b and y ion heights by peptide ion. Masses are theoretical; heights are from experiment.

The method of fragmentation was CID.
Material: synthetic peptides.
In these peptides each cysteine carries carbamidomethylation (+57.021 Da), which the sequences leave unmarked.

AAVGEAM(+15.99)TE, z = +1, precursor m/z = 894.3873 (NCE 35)
299.17 2 b4
396.14 13 y3
428.21 3 b5
467.18 9 y4
499.25 14 b6
596.22 3 y5
646.29 70 b7
653.24 49 y6
747.33 100 b8
752.31 96 y7
823.35 11 y8

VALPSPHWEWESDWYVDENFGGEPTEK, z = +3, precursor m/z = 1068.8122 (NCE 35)
359.17 1 y7(2+)
377.20 1 y3
381.25 1 b4
468.28 3 b5
474.26 28 y4
489.73 2 y9(2+)
509.26 2 b9(2+)
554.25 7 y10(2+)
565.33 3 b6
602.30 6 b10(2+)
603.30 6 y5
611.76 2 y11(2+)
660.32 10 y6
661.30 8 y12(2+)
666.82 3 b11(2+)
702.39 2 b7
710.34 4 b12(2+)
717.34 20 y7
742.83 2 y13(2+)
767.85 3 b13(2+)
835.87 5 y14(2+)
860.89 11 b14(2+)
864.41 18 y8
888.47 5 b8
893.38 6 y15(2+)
936.90 6 y16(2+)
942.42 27 b15(2+)
978.45 25 y9
991.96 17 b16(2+)
1001.42 6 y17(2+)
1017.52 7 b9
1049.47 25 b17(2+)
1094.46 3 y18(2+)
1107.50 13 y10
1113.99 8 b18(2+)
1158.98 6 y19(2+)
1171.01 5 b19(2+)
1203.59 9 b10
1222.52 43 y11
1244.55 32 b20(2+)
1252.02 8 y20(2+)
1273.06 11 b21(2+)
1301.57 6 b22(2+)
1320.55 4 y21(2+)
1321.59 28 y12
1332.64 7 b11
1366.09 100 b23(2+)
1369.08 11 y22(2+)
1412.59 2 y23(2+)
1414.62 5 b24(2+)
1419.67 5 b12
1461.12 20 y24(2+)
1465.14 6 b25(2+)
1484.65 11 y13
1517.66 4 y25(2+)
1529.66 15 b26(2+)
1534.70 7 b13
1553.18 1 y26(2+)
1720.78 4 b14
1883.84 3 b15
1982.91 3 b16

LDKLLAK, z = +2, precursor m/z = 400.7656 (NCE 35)
147.11 17 y1
218.15 18 y2
229.12 39 b2
286.71 40 y5(2+)
327.71 1 b6(2+)
331.23 20 y3
344.22 26 y6(2+)
357.21 9 b3
444.32 44 y4
470.30 16 b4
572.41 100 y5
583.38 22 b5
654.42 38 b6
687.44 56 y6

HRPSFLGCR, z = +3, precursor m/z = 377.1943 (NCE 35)
147.59 4 b2(2+)
175.12 6 y1
196.59 3 y3(2+)
239.63 5 b4(2+)
253.13 7 y4(2+)
294.17 12 b2
313.16 26 b5(2+)
326.67 2 y5(2+)
335.15 8 y2
369.71 22 b6(2+)
370.18 7 y6(2+)
392.17 100 y3
398.22 7 b7(2+)
418.71 15 y7(2+)
478.25 11 b4
496.76 18 y8(2+)
505.26 36 y4
625.32 32 b5
652.32 5 y5
738.40 2 b6
739.36 3 y6
836.41 3 y7

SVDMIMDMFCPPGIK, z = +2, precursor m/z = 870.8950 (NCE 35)
302.13 3 b3
317.22 1 y3
414.27 8 y4
433.18 5 b4
511.32 100 y5
546.26 9 b5
654.81 2 y11(2+)
671.35 48 y6
677.30 6 b6
777.84 4 y13(2+)
792.33 8 b7
818.42 31 y7
923.37 11 b8
949.46 15 y8
1064.49 34 y9
1070.44 21 b9
1195.53 52 y10
1230.47 66 b10
1308.61 11 y11
1327.52 3 b11
1439.66 1 y12
1481.59 1 b13
1554.68 1 y13
1594.68 12 b14

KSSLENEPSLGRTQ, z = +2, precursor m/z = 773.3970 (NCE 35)
404.23 2 y3
416.25 2 b4
444.23 2 y8(2+)
461.25 12 y4
545.29 6 b5
574.33 5 y5
649.84 11 b12(2+)
659.34 3 b6
661.36 5 y6
665.83 1 y12(2+)
700.36 15 b13(2+)
709.35 10 y13(2+)
758.42 100 y7
788.38 12 b7
885.43 2 b8
887.46 13 y8
972.46 2 b9
1001.50 31 y9
1085.55 7 b10
1130.54 16 y10
1142.57 2 b11
1243.63 4 y11
1330.66 9 y12
1399.72 3 b13
1417.69 15 y13

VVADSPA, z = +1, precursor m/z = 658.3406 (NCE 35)
187.11 2 y2
199.14 2 b2
270.18 2 b3
274.14 16 y3
385.21 4 b4
389.17 4 y4
460.20 8 y5
472.24 100 b5
559.27 1 y6
569.29 6 b6

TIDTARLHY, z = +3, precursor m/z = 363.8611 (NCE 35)
182.08 2 y1
215.14 8 b2
330.17 2 b3
380.71 3 y6(2+)
438.22 100 y7(2+)
454.75 3 b8(2+)
494.76 9 y8(2+)